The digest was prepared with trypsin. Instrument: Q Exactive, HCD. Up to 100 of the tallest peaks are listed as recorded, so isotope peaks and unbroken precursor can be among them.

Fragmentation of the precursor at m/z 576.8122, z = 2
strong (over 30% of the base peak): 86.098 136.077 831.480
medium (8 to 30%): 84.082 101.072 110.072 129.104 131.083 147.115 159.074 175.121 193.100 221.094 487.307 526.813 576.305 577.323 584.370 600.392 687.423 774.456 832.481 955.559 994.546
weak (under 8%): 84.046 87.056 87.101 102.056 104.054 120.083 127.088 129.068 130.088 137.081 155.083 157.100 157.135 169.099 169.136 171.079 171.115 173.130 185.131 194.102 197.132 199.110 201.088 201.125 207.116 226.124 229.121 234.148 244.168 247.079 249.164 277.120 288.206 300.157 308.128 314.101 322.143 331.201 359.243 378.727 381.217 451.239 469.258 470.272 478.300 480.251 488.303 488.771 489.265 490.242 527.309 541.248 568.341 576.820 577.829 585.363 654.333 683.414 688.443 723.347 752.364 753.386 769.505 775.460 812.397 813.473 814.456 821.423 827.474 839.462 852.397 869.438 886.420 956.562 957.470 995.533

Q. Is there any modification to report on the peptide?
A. No, none.

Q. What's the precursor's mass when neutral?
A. (m/z − 1.00728) × 2 = 1151.610 Da.

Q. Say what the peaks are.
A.
ion	m/z
Y immonium	136.08
y8	831.48
L/I immonium	86.10
a2	131.08
y7	774.46
y9	994.55
y8 13C	832.48
y6	687.42
y4	487.31
y1	175.12
internal YG	221.09
Q immonium	101.07
internal YG-CO	193.10
y5	600.39
y7 13C	775.46
y3	359.24
internal SI	201.13
Y immonium 13C	137.08
y2	288.21
Q-NH3 immonium	84.05
y8-H2O	813.47
internal YGS	308.13
y9-H2O++	488.77
L/I immonium 13C	87.10
y7-H2O++	378.73
internal YG-CO 13C	194.10
internal AL-CO	157.14
b3	322.14
y9-NH3++	489.27
internal SI-CO	173.13
internal AL	185.13
y4-NH3	470.27
y8-NH3	814.46

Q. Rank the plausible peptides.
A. SAYGSSIQALR - 99%

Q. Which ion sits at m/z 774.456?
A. What appears at m/z 774.456 is y7, namely the last 7 residues (SSIQALR), charge 1+.

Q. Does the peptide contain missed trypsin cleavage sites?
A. None present.

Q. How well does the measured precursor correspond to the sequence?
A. Error in ppm: +14.2 (calculated m/z 576.8040).